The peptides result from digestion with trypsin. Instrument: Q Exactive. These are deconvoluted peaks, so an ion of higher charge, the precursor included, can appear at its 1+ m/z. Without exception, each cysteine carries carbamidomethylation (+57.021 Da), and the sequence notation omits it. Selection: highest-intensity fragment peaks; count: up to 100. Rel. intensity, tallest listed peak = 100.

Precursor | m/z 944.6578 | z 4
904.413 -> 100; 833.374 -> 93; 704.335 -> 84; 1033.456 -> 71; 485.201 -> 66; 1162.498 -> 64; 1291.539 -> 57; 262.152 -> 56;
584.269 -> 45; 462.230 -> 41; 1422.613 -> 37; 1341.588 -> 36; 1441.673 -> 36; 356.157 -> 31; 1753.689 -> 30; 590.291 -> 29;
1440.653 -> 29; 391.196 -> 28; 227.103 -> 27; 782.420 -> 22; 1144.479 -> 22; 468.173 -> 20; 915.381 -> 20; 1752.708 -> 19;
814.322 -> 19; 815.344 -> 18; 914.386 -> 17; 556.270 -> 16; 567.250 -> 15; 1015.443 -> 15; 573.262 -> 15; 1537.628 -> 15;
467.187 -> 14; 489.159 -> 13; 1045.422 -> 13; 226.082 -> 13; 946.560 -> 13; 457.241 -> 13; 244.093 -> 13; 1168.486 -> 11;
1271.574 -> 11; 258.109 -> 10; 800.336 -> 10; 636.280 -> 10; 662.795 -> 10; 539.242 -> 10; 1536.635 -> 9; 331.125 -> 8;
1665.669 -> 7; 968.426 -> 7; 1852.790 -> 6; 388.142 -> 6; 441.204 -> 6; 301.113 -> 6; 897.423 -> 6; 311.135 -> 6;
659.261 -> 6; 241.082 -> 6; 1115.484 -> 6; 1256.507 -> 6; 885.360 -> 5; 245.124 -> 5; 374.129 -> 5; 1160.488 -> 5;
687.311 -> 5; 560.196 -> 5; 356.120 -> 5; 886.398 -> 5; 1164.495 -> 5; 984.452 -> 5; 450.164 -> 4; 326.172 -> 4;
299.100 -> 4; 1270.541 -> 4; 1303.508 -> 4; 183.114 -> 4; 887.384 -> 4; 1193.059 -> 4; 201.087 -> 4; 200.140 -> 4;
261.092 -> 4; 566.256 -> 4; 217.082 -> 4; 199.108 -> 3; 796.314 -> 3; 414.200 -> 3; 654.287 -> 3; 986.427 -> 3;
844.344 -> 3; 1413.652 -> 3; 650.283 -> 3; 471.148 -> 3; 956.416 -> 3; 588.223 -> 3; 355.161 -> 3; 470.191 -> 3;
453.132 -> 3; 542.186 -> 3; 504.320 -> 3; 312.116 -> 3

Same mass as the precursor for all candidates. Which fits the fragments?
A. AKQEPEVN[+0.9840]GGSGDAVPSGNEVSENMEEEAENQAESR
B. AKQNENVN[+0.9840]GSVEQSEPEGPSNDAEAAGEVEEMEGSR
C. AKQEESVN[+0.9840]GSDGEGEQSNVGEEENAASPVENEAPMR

The answer is A.

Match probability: 0.95
What each peak is:
| m/z | ion |
|---|---|
| 262.152 | y(2) |
| 391.196 | y(3) |
| 462.230 | y(4) |
| 590.291 | y(5) |
| 704.335 | y(6) |
| 833.374 | y(7) |
| 904.413 | y(8) |
| 1033.456 | y(9) |
| 1162.498 | y(10) |
| 1291.539 | y(11) |
| 1536.635 | y(13) |
| 1665.669 | y(14) |
| 1752.708 | y(15) |
| 1168.486 | y(21)++ |
| 1852.790 | y(35)++ |
| 200.140 | b(2) |
| 457.241 | b(4) |
| 897.423 | b(8) |
| 1270.541 | b(13) |
| 1341.588 | b(14) |
| 1440.653 | b(15) |
| 245.124 | y(2)-NH3 |
| 573.262 | y(5)-NH3 |
| 687.311 | y(6)-NH3 |
| 886.398 | y(8)-H2O |
| 887.384 | y(8)-NH3 |
| 1015.443 | y(9)-H2O |
| 1144.479 | y(10)-H2O |
| 183.114 | b(2)-NH3 |
| 662.795 | b(14)-NH3++ |
| 199.108 | EP-CO internal |
| 201.087 | EA internal |
| 217.082 | SE internal |
| 226.082 | NE-H2O internal |
| 227.103 | EP internal |
| 244.093 | NE internal |
| 258.109 | QE internal |
| 261.092 | ME internal |
| 301.113 | GNE internal |
| 326.172 | PEV internal |
| 331.125 | SEN internal |
| 355.161 | QEP internal |
| 356.157 | PSGN internal |
| 485.201 | PSGNE internal |
| 584.269 | PSGNEV internal |
| 1537.628 | y(13) 13C |